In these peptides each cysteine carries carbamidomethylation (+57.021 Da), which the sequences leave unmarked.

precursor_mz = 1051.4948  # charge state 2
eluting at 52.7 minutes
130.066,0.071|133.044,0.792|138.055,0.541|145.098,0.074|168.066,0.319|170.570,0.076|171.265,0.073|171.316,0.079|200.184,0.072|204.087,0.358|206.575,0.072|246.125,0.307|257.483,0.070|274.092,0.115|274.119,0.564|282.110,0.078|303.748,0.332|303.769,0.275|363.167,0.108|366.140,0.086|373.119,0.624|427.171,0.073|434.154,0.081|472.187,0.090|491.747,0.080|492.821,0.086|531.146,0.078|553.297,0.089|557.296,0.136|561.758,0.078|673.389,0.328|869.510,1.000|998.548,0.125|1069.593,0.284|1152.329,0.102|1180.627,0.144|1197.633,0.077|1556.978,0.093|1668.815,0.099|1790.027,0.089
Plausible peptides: {"SWCPDCVQAEPVVQEGLK": 0.90}
PTMs: only the fixed ones
Theoretical neutral mass: 2100.9609 Da
Matched intensity: 58%
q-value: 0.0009
Protein's organism: Equus caballus
Stretches of unproven order: S1-W2, P4-V7, P11-V12, V13-K18
Peak assignments:
133.044 Imm-C(cam)
246.125 a2
274.119 b2
373.119 CPD internal
434.154 b3
472.187 PDCV internal
553.297 PVVQE internal
557.296 y5-NH3
673.389 y6
869.510 y8
998.548 y9
1069.593 y10
1180.627 y11-NH3
1197.633 y11
1668.815 y15

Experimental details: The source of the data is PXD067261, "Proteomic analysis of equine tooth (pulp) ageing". The material is from Equus caballus. Sample details: material: dental pulp of cheek tooth; extract: guanidine hydrochloride extract. The enzyme used for digestion was trypsin. The instrument was Q Exactive HF.